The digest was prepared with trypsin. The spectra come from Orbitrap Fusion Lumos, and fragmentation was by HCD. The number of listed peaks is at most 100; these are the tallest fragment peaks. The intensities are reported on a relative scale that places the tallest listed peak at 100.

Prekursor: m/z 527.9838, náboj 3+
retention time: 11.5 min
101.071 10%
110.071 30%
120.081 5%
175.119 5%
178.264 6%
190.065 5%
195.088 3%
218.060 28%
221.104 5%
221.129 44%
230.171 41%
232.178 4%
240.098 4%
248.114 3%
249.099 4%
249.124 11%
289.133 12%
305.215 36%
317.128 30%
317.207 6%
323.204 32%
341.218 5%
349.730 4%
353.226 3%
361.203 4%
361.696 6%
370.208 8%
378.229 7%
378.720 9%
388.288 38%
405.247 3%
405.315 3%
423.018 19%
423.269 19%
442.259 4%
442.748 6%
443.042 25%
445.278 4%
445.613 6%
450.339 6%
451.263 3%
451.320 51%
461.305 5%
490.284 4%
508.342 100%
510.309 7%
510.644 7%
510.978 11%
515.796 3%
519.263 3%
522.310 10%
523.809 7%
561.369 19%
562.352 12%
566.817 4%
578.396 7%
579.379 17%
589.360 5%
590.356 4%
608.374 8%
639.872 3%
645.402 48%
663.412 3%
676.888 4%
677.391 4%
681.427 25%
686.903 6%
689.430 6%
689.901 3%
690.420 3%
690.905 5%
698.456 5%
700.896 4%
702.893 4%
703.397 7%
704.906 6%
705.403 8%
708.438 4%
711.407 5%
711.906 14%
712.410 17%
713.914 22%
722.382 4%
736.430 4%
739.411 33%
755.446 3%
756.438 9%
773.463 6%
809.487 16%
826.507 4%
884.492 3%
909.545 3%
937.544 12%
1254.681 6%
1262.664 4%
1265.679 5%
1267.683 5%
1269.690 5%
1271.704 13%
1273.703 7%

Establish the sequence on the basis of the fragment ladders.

For precursor m/z 527.9838 and charge 3+: neutral mass 1580.930 Da.

We read the y series from the C-terminus, starting from water plus a proton (19.018):
y1 451.320: +432.302 = K(+304.21)
y2 508.342: +57.022 = G
y3 645.402: +137.060 = H
y4 773.463: +128.061 = Q
Taking the last y ion from MH+ leaves 808.47 = a stretch of undetermined residues

b series (read from the N-terminus; start 1.007, a proton):
b2 249.124: +248.117 = a gap consistent with F + T
b3 681.427: +432.303 = K(+304.21)
b4 809.487: +128.060 = Q
b5 937.544: +128.057 = Q
Whole peptide (MH+, less water) minus the last b ion: 626.38 = a stretch of undetermined residues

Result: <gap 248.117>K[TMTpro]QQHGK[TMTpro], incomplete where a mass is shown.

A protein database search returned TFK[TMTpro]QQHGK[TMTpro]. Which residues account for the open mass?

TF accounts for the 248.117 gap (calc. 248.116).
Its calculated mass is 1580.928 Da, and the precursor gives 1580.930.

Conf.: high
Peak assignments: immonium Q = 101.071, immonium H = 110.071, immonium F = 120.081, a(2) = 221.129, b(2) = 249.124, intact tag = 305.215, y(3)(2+) = 323.204, b(3)(2+) = 341.218, y(4)-17(2+) = 378.720, b(4)(2+) = 405.247, y(5)-17(2+) = 442.748, y(6)(3+) = 445.278, y(6)(3+) 13C = 445.613, y(5)(2+) = 451.263, y(1) = 451.320, y(2) = 508.342, prec-17(3+) = 522.310, y(3) = 645.402, b(3)-18 = 663.412, b(3) = 681.427, int(K[TMTpro]QQ) = 689.430, int(FK[TMTpro]Q) = 708.438, y(4)-18 = 755.446, y(4)-17 = 756.438, y(4) = 773.463, b(4) = 809.487, y(5)-17 = 884.492, a(5) = 909.545, b(5) = 937.544